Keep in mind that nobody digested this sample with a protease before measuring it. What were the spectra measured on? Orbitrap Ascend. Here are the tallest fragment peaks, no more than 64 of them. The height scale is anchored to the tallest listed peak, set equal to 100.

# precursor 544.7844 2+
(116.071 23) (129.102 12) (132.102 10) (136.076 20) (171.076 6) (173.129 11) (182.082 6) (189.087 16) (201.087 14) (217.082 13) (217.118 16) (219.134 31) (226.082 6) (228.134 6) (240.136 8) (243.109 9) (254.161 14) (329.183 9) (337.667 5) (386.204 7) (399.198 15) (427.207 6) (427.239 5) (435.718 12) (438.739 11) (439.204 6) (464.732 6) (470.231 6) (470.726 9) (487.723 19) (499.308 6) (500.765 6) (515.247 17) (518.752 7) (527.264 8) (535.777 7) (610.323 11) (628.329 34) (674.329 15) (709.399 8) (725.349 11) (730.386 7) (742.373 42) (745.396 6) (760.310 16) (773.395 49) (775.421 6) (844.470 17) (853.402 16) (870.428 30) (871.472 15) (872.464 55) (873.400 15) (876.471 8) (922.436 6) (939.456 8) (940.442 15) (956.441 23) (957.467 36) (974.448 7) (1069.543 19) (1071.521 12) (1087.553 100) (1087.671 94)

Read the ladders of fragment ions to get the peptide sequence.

Precursor m/z 544.7844, charge 2+, neutral mass 1087.554 Da.

b ladder as read from the N-terminus, with a proton (1.007) as the base:
b ion 386.204: +385.197 = residues left unassigned
b ion 515.247: +129.043 = E
b ion 628.329: +113.082 = L/I
b ion 742.373: +114.044 = N
b ion 870.428: +128.055 = Q
b ion 957.467: +87.039 = S
From the last b ion to the whole peptide (MH+, less water): 113.08 = L/I

These steps get as far as [385.197]ELNQSL, leaving the gaps open. Read L as L or I.

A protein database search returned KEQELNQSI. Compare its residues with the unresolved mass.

KEQ accounts for the 385.197 gap (calc. 385.196).
Calculated mass 1087.551 Da; observed 1087.554 Da.

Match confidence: 0.99
Ion assignments: 132.102 -> y1, 219.134 -> y2, 386.204 -> b3, 515.247 -> b4, 628.329 -> b5, 742.373 -> b6, 870.428 -> b7, 435.718 -> b7^2, 957.467 -> b8, 329.183 -> y3-H2O, 240.136 -> b2-H2O, 610.323 -> b5-H2O, 725.349 -> b6-NH3, 853.402 -> b7-NH3, 427.207 -> b7-NH3^2, 939.456 -> b8-H2O, 940.442 -> b8-NH3, 470.231 -> b8-H2O^2, 470.726 -> b8-NH3^2, 535.777 -> precursor-H2O^2